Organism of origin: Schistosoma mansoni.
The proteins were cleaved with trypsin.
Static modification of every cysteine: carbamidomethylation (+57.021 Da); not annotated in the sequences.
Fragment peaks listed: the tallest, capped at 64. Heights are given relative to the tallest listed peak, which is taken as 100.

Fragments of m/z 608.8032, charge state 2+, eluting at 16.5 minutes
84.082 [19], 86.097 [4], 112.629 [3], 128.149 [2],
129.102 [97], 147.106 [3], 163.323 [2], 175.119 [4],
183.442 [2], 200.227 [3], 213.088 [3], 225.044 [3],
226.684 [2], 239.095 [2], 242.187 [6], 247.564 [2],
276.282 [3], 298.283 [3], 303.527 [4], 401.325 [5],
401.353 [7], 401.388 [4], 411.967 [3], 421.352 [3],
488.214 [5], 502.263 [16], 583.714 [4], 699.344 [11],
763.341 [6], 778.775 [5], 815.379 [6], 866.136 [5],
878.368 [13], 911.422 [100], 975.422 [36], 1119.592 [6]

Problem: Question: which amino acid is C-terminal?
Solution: R, that is, arginine.

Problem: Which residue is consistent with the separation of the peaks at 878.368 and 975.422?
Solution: Difference 97.054, in line with proline (P) (residue mass 97.053).

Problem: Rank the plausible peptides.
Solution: LKPDNM[+15.9949]PTER, firm, 98%

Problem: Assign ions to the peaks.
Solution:
m/z 175.119: y1
m/z 502.263: y4
m/z 763.341: y6
m/z 878.368: y7
m/z 975.422: y8
m/z 488.214: y8(2+)
m/z 242.187: b2
m/z 699.344: y6-CH4SO
m/z 911.422: y8-CH4SO
m/z 84.082: immonium K-NH3
m/z 86.097: immonium L/I